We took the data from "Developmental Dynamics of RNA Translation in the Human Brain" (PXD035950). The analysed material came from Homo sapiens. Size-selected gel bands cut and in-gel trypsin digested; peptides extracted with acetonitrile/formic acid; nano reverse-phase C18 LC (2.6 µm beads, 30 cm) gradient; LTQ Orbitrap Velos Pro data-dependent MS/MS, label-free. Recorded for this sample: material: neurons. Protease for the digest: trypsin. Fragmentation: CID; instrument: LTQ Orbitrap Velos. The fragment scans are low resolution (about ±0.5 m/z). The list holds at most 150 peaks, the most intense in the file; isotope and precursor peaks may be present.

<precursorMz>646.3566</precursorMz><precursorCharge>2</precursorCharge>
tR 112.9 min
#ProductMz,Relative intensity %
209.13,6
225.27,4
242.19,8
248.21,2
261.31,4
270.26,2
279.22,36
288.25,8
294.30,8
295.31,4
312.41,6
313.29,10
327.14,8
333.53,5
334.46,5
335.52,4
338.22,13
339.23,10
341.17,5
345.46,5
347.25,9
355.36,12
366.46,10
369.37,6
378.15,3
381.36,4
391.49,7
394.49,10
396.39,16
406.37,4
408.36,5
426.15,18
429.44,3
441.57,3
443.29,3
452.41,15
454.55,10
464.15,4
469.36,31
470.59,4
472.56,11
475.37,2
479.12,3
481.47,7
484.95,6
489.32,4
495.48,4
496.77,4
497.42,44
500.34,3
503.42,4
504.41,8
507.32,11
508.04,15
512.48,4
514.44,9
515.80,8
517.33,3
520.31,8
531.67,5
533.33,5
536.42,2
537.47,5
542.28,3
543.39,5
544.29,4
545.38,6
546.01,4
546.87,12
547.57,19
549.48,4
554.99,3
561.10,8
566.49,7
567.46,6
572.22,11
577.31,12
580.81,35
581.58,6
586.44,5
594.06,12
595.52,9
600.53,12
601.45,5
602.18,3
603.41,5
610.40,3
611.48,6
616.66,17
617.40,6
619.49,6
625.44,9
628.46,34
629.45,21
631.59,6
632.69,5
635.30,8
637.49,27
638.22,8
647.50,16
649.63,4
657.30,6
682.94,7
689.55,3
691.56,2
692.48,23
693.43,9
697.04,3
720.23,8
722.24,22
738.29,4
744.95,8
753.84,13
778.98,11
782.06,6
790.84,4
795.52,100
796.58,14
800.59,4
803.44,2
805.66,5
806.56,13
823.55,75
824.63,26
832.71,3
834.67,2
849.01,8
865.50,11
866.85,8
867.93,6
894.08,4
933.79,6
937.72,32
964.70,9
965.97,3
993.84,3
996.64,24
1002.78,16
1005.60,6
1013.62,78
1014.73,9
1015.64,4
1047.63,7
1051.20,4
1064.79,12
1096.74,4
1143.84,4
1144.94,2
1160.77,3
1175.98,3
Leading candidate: LQLNPTQAFFL
ID confidence: 0.99
Modifications: none | Formula: C62H94N14O16 | Monoisotopic mass: 1290.6972 Da | Precursor error: +1.1 ppm | Intensity explained: 37% | Cleavages seen: 7 of 10 | Source protein: Microtubule-associated protein 1 light chain 3 alpha (MAP1LC3A, Q9H492) | Protein positions: 71-81 | Organism: Homo sapiens | Observed mass: 1290.699 Da | Termini: one end was not made by the enzyme | Residues whose order the peaks leave open: L1-Q2, A8-F9, F10-L11
Assignments:
279.22  y2
497.42  y4
625.44  y5
823.55  y7
937.72  y8
242.19  b2
355.36  b3
469.36  b4
566.49  b5
795.52  b7
1013.62  b9
225.27  b2-NH3
338.22  b3-NH3
452.41  b4-NH3
996.64  b9-NH3
637.49  precursor-H2O++
796.58  b7 13C
824.63  y7 13C
1014.73  b9 13C